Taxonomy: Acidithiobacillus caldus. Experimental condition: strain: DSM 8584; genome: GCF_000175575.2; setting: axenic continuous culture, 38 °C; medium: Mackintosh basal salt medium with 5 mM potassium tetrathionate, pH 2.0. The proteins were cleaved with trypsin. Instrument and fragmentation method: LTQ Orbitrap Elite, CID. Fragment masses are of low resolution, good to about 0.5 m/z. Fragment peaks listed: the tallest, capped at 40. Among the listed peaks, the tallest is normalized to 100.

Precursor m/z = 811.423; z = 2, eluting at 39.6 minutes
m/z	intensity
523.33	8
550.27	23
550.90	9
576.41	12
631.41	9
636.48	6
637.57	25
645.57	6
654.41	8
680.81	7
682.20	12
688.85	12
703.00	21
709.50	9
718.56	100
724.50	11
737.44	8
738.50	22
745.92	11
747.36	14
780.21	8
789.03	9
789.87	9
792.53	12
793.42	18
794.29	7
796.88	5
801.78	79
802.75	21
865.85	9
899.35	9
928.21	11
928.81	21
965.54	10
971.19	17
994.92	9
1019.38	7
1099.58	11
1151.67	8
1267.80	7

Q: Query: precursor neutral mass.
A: 1620.831 Da; that is (m/z − 1.00728) times 2.

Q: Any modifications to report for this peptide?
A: No.

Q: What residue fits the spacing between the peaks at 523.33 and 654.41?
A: A gap of 131.08 fits methionine (M), residue mass 131.04.

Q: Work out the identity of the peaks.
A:
523.33	y5
654.41	y6
1151.67	y10
576.41	y10++
718.56	y13++
1099.58	b10
1267.80	b12
703.00	b13++
738.50	b14++
636.48	y6-H2O
793.42	y7-NH3
550.27	b6-H2O
682.20	b7-NH3

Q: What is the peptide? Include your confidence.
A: ADLGNPMIRMPAHAK (99%)

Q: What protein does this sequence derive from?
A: Thiosulfate oxidation carrier complex protein SoxZ (BAE27_09470, A0A1E7YLQ0), residues 2 to 16 (shared; other genes: 1).